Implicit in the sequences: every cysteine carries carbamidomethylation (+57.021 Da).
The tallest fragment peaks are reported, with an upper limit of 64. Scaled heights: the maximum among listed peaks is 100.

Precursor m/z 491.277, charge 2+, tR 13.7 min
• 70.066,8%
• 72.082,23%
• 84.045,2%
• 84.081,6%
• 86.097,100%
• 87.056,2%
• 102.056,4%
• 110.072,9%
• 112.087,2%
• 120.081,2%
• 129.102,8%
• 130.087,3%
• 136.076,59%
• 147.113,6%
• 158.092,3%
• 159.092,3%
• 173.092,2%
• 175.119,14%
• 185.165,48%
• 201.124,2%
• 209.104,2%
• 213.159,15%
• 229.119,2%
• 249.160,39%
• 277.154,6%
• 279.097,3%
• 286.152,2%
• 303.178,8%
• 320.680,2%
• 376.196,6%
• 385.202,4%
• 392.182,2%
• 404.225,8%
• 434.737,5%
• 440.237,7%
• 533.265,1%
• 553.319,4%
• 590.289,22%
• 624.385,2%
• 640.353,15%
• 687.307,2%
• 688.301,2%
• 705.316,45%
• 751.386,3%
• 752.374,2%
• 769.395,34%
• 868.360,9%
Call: LVESLHQR (confidence 99%)
Modifications: none | Molecular formula: C42H72N14O13 | Monoisotopic mass: 980.5403 Da | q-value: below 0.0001 | Observed mass: 980.539 Da | Residues the ladder does not order: none
Fragment assignments: 72.082 imm. V | 84.045 imm. E-H2O | 86.097 imm. L/I | 102.056 imm. E | 110.072 imm. H | 112.087 imm. R-NH3 | 158.092 y1-NH3 | 175.119 y1 | 185.165 a2 | 201.124 int(SL) | 213.159 b2 | 229.119 int(VE) | 286.152 y2-NH3 | 303.178 y2 | 320.680 y5++ | 376.196 y6-H2O++ | 385.202 y6++ | 404.225 b7++ | 434.737 y7++ | 440.237 y3 | 553.319 y4 | 640.353 y5 | 751.386 y6-H2O | 752.374 y6-NH3 | 769.395 y6
Probable co-eluting peptide: LYDGETAGR/2 at m/z 491.24, with 277.154 b2 | 392.182 b3 | 533.265 y5 | 590.289 y6 | 705.316 y7

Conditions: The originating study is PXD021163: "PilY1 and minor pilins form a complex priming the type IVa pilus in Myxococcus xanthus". Sample species: Myxococcus xanthus DK 1622. Conditions of this sample: strain: DK1622 derivative. Proteolysis: trypsin. What were the spectra measured on? Q Exactive.